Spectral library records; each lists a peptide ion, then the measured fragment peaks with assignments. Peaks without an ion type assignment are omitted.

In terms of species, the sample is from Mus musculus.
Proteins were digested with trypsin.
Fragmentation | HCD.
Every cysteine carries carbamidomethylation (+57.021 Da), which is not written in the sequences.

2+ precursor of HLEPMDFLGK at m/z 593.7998
101.108 3 immonium K
102.056 6 immonium E
104.053 5 immonium M
110.072 100 immonium H
120.081 46 immonium F
129.103 60 y1-H2O
130.086 25 y1-NH3
147.113 25 y1
186.124 8 y2-H2O
187.108 4 y2-NH3
204.134 33 y2
223.156 44 a2
229.101 4 internal PM
247.075 4 internal MD
251.150 42 b2
263.103 2 internal DF
317.218 9 y3
344.128 20 internal PMD
362.182 36 b3-H2O
380.193 10 b3
464.287 11 y4
491.196 10 internal PMDF
579.315 5 y5
604.279 2 internal PMDFL
723.314 14 b6
807.407 15 y7
842.386 3 a7
852.371 3 b7-H2O
870.382 6 b7
918.442 5 y8-H2O
936.451 5 y8
Certainty: 0.99